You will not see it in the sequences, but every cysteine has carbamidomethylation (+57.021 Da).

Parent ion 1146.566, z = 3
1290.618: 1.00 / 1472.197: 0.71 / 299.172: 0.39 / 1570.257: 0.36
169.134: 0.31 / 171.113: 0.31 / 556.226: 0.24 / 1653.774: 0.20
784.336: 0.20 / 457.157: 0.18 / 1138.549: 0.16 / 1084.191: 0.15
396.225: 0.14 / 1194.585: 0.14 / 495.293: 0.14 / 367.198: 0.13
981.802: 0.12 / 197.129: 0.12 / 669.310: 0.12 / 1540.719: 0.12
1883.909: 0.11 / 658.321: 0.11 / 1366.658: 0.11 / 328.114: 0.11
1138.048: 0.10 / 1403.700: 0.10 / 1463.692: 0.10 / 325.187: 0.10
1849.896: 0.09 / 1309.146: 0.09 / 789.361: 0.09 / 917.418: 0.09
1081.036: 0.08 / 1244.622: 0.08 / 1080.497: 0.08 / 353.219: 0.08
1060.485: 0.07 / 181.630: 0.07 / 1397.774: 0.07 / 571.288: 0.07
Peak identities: 169.13 = internal-PV-CO, 171.11 = b2+, 197.13 = internal-PV, 299.17 = b3+, 325.19 = internal-QPV, 328.11 = internal-PDD, 367.20 = y3+, 396.23 = b4+, 457.16 = internal-PDDE, 495.29 = b5+, 556.23 = internal-PDDEV, 571.29 = y5+, 658.32 = y6+, 669.31 = internal-PDDEVI, 789.36 = y7+, 917.42 = y8+, 1138.05 = y20++, 1138.55 = y20++ M+1, 1194.59 = y21++, 1290.62 = y11+, 1403.70 = y12+, 1463.69 = y26-NH3++, 1472.20 = y26++, 1570.26 = y28++, 1883.91 = y17+
Likeliest peptide: GLQPVPDDEVIDLYGGTQHIPLYQMSGFYGK
Match confidence: high
Modified residues: none
Elemental formula: C157H233N37O48S
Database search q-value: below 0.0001
From protein: 5'-nucleotidase domain containing 2 (Nt5dc2, A0A8C2QP27)
Position in protein: 180-210

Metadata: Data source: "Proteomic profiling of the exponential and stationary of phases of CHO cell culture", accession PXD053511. Origin (species): Cricetulus griseus. Recorded for this sample: strain: CHO-K1GS (non-antibody producing); material: cell pellet; medium: CD FortiCHO with 4 mM L-glutamine; treatment: cycloheximide before harvest; dose: 100 µg/ml for 5 min; time: 96 h (exponential phase). Proteins were subjected to digestion with trypsin. The instrument was Orbitrap Eclipse, and the fragmentation method was HCD.